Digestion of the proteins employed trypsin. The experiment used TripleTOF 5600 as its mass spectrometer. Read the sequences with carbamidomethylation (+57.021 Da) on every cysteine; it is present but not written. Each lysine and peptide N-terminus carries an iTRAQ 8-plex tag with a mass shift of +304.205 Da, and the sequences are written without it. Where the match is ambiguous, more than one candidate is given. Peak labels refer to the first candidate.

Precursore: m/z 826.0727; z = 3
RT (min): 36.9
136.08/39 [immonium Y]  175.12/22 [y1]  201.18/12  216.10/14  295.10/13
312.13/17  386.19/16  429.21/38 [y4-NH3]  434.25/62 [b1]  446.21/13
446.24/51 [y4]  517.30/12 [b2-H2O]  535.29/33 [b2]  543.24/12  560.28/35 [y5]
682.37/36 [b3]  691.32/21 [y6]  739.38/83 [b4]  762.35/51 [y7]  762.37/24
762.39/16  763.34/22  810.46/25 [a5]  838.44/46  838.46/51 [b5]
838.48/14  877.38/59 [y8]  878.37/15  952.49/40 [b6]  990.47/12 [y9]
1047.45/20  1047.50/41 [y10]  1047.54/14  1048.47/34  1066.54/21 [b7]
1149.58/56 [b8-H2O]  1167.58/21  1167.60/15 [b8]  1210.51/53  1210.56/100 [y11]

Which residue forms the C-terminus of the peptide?
Arginine, written R.

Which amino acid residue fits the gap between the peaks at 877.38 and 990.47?
Delta = 113.09; match: leucine or isoleucine (L/I) (residue mass 113.08).

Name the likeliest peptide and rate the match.
* ETFGVNNTVYGIDAMNPSSR (almost certain, 99%)